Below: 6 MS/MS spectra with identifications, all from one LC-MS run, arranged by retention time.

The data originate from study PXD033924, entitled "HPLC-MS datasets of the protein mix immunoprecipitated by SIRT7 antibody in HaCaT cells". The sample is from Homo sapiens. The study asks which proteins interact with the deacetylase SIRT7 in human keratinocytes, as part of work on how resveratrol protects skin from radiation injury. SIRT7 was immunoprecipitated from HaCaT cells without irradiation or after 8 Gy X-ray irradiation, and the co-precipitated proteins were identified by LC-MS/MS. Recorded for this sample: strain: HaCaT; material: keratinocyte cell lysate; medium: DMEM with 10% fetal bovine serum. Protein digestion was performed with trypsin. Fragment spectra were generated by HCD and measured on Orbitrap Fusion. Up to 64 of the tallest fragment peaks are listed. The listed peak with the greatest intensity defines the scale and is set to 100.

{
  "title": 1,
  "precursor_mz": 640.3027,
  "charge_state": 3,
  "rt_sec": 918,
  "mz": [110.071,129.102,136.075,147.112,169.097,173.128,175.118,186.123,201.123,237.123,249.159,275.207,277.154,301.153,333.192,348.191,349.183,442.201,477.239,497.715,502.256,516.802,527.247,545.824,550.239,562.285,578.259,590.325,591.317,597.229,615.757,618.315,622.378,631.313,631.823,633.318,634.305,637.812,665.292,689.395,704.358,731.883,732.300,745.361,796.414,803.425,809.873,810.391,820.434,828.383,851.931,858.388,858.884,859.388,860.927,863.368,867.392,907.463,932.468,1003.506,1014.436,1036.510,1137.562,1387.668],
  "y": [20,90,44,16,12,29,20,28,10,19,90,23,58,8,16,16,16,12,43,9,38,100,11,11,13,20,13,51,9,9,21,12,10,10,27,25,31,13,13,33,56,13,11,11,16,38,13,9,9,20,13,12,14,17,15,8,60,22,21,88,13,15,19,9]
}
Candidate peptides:
1. GKDESQHTESMVLQSSR (prob. 99%)
Intensity explained: 34%
Bonds covered: 13 of 16
Matched peaks: 110.071 [imm. H]; 169.097 [b2-NH3+]; 175.118 [y1+]; 186.123 [b2+]; 301.153 [b3+]; 349.183 [y3+]; 442.201 [b8++]; 477.239 [y4+]; 497.715 [b9-H2O++]; 550.239 [b10++]; 590.325 [y5+]; 615.757 [b11++]; 634.305 [precursor-H2O+++]; 637.812 [y11++]; 665.292 [b12++]; 689.395 [y6+]; 745.361 [y13++]; 809.873 [y14++]; 820.434 [y7+]; 858.388 [y15-H2O++]; 858.884 [y15-NH3++]; 859.388 [y15-NH3++ M+1]; 867.392 [y15++]; 907.463 [y8+]; 1036.510 [y9+]; 1137.562 [y10+]
Probable second peptide in the scan: YLAEVAAGDDKK (2+, m/z 640.33): 147.112 [y1+]; 275.207 [y2+]; 277.154 [b2+]; 348.191 [b3+]; 562.285 [y5+]; 633.318 [y6+]; 704.358 [y7+]; 803.425 [y8+]; 932.468 [y9+]; 1003.506 [y10+]

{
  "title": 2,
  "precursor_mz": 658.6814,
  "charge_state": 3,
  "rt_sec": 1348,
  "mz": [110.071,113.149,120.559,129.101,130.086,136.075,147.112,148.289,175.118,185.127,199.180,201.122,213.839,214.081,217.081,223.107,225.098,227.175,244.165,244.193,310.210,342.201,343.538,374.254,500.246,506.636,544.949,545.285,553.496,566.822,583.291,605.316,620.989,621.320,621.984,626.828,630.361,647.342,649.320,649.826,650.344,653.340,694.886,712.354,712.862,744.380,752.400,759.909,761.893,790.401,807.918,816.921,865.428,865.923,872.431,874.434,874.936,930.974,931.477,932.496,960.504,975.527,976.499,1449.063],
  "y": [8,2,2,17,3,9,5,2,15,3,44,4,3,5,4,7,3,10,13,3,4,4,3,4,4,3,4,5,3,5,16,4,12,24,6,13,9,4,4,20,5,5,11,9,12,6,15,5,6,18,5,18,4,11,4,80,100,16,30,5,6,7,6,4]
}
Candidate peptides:
1. LLDEDEKRPFVEEAKR (prob. 99%)
Intensity explained: 63%
Bonds covered: 9 of 15
Matched peaks: 175.118 [y1+]; 199.180 [a2+]; 227.175 [b2+]; 342.201 [b3+]; 374.254 [y3+]; 544.949 [y13+++]; 545.285 [y13+++ M+1]; 583.291 [y14+++]; 620.989 [y15+++]; 621.320 [y15+++ M+1]; 630.361 [y10++]; 694.886 [y11++]; 752.400 [y12++]; 807.918 [y13-H2O++]; 816.921 [y13++]; 865.428 [y14-H2O++]; 865.923 [y14-NH3++]; 874.434 [y14++]; 874.936 [y14++ M+1]; 930.974 [y15++]; 931.477 [y15++ M+1]; 975.527 [y8+]

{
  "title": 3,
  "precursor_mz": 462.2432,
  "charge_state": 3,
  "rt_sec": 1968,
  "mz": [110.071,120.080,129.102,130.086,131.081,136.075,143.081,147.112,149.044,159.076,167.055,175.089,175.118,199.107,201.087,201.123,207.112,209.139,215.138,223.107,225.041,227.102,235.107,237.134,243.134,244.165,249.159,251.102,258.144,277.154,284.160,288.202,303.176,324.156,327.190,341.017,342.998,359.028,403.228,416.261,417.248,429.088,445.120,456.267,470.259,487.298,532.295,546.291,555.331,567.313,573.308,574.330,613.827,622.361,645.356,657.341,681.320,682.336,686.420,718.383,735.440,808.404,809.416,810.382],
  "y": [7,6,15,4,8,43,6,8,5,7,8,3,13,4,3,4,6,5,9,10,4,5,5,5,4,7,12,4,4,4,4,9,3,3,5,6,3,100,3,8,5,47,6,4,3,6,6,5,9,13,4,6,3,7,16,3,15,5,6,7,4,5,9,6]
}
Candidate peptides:
1. ASYAEQLSM(+15.99)LKK (prob. 99%)
Intensity explained: 19%
Bonds covered: 6 of 11
Matched peaks: 129.102 [y1-H2O+]; 130.086 [y1-NH3+]; 131.081 [a2+]; 136.075 [imm. Y]; 147.112 [y1+]; 159.076 [b2+]; 303.176 [y5-NH3++]; 532.295 [y9++]; 613.827 [y10++]; 622.361 [y5+]; 657.341 [y11++]; 735.440 [y6+]

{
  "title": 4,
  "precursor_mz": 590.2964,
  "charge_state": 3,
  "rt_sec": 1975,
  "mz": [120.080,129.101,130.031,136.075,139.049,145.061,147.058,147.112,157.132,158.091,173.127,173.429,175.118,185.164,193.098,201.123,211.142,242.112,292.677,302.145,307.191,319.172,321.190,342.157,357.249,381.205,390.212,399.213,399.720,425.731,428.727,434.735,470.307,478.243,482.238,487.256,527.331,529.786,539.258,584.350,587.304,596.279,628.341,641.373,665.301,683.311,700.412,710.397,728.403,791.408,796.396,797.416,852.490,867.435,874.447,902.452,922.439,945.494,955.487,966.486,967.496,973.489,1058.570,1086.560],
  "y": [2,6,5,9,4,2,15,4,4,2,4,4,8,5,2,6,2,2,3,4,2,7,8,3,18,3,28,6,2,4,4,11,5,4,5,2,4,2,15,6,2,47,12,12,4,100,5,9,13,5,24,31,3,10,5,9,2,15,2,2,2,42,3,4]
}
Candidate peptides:
1. RISIGGGSC[+71.0371]AISGGYGSR (prob. 90%)
Matched peaks: 136.075 [imm. Y]; 145.061 [internal-GS]; 158.091 [y1-NH3+]; 173.127 [internal-IS-CO]; 175.118 [y1+]; 201.123 [internal-IS]; 292.677 [b6++]; 302.145 [y3-NH3+]; 319.172 [y3+]; 321.190 [b7++]; 342.157 [y7++]; 470.307 [b4+]; 478.243 [b10-H2O++]; 482.238 [y4+]; 487.256 [b10++]; 527.331 [b5+]; 539.258 [y5+]; 584.350 [b6+]; 587.304 [b12++]; 596.279 [y6+]; 641.373 [b7+]; 665.301 [y7-H2O+]; 683.311 [y7+]; 700.412 [a8+]; 710.397 [b8-H2O+]; 728.403 [b8+]; 796.396 [y8+]; 867.435 [y9+]; 902.452 [b9+]; 945.494 [a10+]; 955.487 [b10-H2O+]; 973.489 [b10+]; 1058.570 [a11+]; 1086.560 [b11+]

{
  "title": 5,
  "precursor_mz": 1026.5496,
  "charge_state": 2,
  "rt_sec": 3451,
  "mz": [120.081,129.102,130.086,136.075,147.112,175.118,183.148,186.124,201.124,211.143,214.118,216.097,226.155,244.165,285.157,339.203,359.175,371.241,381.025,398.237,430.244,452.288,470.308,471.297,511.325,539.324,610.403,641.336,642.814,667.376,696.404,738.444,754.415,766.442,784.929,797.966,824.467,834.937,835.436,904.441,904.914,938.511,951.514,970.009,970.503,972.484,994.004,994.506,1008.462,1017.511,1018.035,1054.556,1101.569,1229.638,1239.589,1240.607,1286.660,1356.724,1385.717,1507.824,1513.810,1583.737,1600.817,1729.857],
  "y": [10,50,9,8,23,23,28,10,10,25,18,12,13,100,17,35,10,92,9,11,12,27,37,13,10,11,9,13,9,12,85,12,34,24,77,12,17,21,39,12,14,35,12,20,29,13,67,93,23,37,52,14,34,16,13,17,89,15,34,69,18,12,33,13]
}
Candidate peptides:
1. LPLQSQVGQYNQPEVPVR (prob. 98%)
Intensity explained: 46%
Bonds covered: 14 of 17
Matched peaks: 136.075 [imm. Y]; 175.118 [y1+]; 183.148 [a2+]; 211.143 [b2+]; 216.097 [internal-QS]; 285.157 [internal-QVG]; 339.203 [internal-PLQ]; 371.241 [y3+]; 452.288 [b4+]; 470.308 [y4+]; 511.325 [a5+]; 539.324 [b5+]; 667.376 [b6+]; 696.404 [y6+]; 766.442 [b7+]; 824.467 [y7+]; 938.511 [y8+]; 951.514 [b9+]; 970.009 [y17++]; 970.503 [y17++ M+1]; 1018.035 [precursor-NH3++]; 1101.569 [y9+]; 1229.638 [y10+]; 1286.660 [y11+]; 1385.717 [y12+]; 1600.817 [y14+]

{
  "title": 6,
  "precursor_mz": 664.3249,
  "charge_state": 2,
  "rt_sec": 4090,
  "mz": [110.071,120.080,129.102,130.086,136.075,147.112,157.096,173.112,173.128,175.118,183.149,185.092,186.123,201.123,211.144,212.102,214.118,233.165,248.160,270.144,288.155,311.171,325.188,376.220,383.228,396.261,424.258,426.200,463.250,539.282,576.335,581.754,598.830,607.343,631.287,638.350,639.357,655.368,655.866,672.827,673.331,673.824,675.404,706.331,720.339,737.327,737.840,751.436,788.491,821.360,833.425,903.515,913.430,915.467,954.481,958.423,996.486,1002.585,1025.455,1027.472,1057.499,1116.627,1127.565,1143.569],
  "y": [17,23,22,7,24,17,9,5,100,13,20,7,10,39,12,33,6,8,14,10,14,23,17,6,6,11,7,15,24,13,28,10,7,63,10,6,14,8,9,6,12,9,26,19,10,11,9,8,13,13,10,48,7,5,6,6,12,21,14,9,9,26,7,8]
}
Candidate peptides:
1. SPFYLDSLEEK (prob. 90%)
Intensity explained: 14%
Bonds covered: 5 of 10
Matched peaks: 120.080 [imm. F]; 129.102 [y1-H2O+]; 130.086 [y1-NH3+]; 136.075 [imm. Y]; 147.112 [y1+]; 157.096 [a2+]; 185.092 [b2+]; 720.339 [y6+]; 833.425 [y7+]; 996.486 [y8+]
Probable second peptide in the scan: LPNVDLVLSQTK (2+, m/z 663.89): 211.144 [b2+]; 248.160 [y2+]; 325.188 [b3+]; 376.220 [y3+]; 424.258 [b4+]; 463.250 [y4+]; 539.282 [b5+]; 576.335 [y5+]; 675.404 [y6+]; 751.436 [b7+]; 788.491 [y7+]; 903.515 [y8+]; 1002.585 [y9+]; 1116.627 [y10+]